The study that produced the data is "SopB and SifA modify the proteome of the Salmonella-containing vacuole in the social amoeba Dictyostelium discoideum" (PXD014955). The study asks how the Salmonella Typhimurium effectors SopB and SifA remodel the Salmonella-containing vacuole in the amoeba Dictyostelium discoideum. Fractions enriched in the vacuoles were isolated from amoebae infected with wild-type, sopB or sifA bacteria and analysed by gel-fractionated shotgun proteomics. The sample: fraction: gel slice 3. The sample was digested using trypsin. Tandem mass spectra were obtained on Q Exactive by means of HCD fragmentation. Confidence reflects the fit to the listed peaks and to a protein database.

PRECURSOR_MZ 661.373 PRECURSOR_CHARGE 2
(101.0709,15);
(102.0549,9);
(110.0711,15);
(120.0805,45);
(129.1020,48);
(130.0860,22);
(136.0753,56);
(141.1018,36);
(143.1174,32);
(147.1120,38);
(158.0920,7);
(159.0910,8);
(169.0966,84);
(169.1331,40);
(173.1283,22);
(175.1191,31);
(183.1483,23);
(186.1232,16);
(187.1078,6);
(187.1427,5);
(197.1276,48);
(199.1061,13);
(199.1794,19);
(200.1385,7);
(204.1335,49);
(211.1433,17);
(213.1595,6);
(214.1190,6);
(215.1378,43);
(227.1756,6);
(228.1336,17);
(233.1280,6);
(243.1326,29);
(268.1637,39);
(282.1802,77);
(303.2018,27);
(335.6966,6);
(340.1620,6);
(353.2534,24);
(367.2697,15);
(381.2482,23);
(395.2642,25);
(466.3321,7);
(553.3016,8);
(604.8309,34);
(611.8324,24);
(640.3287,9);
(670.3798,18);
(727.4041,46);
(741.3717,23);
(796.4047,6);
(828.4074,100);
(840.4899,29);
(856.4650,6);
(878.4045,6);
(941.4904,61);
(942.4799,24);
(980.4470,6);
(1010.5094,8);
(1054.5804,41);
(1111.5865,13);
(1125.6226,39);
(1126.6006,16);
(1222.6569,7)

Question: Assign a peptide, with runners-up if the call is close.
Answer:
  VPALLSTSSYVGK (confidence 0.99)

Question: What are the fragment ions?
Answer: 129.1020 is y1-H2O, 130.0860 is y1-NH3, 136.0753 is Imm-Y, 141.1018 is internal-PA-CO, 147.1120 is y1, 169.0966 is internal-PA, 169.1331 is a2, 186.1232 is y2-H2O, 187.1078 is y2-NH3, 197.1276 is b2, 199.1794 is internal-LL-CO, 204.1335 is y2, 227.1756 is internal-LL, 268.1637 is b3, 282.1802 is internal-PAL, 303.2018 is y3, 353.2534 is a4, 381.2482 is b4, 395.2642 is internal-PALL, 553.3016 is y5, 611.8324 is y12^2+, 640.3287 is y6, 741.3717 is y7, 828.4074 is y8, 856.4650 is b9, 941.4904 is y9, 1054.5804 is y10, 1125.6226 is y11, 1222.6569 is y12

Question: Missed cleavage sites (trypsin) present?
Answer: Missed sites: 0.

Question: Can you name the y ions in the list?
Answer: y1, y2, y3, y5, y6, y7, y8, y9, y10, y11 and y12.